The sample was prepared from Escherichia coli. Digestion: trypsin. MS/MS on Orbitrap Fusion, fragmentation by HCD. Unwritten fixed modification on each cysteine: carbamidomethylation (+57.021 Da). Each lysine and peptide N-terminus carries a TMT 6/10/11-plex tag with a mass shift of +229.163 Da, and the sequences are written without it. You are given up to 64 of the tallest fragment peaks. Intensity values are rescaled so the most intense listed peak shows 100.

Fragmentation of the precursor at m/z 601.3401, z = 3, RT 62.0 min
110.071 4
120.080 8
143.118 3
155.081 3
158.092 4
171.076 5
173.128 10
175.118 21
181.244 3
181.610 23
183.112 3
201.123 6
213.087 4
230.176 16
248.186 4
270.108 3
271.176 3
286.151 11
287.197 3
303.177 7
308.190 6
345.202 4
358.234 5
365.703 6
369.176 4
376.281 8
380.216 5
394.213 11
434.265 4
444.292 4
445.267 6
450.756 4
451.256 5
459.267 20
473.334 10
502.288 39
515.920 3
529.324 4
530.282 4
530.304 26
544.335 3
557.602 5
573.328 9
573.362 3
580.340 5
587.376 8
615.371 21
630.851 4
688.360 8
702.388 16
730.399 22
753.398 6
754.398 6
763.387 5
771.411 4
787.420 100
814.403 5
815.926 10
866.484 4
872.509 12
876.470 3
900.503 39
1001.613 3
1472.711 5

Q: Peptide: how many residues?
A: Peptide length = 17 residues.

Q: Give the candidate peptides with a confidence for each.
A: GASGIDGLLSTAAGVQR (confidence 99%)

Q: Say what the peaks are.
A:
ion	m/z
y1-NH3	158.092
internal LS-CO	173.128
y1	175.118
internal LS-H2O	183.112
internal LS	201.123
y2-NH3	286.151
b1	287.197
y2	303.177
b2	358.234
b3	445.267
y4	459.267
b4	502.288
y5	530.304
a5	587.376
b5	615.371
y7	702.388
b6	730.399
y8-H2O	771.411
b7	787.420
a8	872.509
b8	900.503